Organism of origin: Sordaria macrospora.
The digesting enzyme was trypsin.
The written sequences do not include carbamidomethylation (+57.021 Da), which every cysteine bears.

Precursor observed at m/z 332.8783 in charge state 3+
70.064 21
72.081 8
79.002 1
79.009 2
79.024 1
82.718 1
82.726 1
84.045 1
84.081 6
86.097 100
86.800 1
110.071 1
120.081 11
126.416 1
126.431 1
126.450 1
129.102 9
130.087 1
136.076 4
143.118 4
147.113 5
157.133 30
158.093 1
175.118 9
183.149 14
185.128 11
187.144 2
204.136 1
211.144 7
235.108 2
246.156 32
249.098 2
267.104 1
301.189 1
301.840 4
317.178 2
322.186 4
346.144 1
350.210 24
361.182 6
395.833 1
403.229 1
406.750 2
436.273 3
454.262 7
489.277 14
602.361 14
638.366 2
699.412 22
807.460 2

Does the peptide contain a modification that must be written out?
No, there is none to report.

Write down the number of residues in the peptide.
Peptide length = 9 residues.

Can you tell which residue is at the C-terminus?
Arginine, R.

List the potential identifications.
LALPLKDAR (0.99)

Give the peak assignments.
  70.064 imm(P)
  84.081 imm(K-NH3)
  86.097 imm(L/I)
  157.133 a2
  158.093 y1-NH3
  175.118 y1
  183.149 internal-LP-CO
  185.128 b2
  211.144 internal-LP
  246.156 y2
  350.210 y6 2+
  361.182 y3
  406.750 y7 2+
  454.262 internal-PLKD
  489.277 y4
  602.361 y5
  699.412 y6

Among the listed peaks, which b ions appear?
b2.

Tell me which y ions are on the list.
y1, y2, y3, y4, y5, y6 and y7.

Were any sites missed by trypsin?
After K6; 1 in total.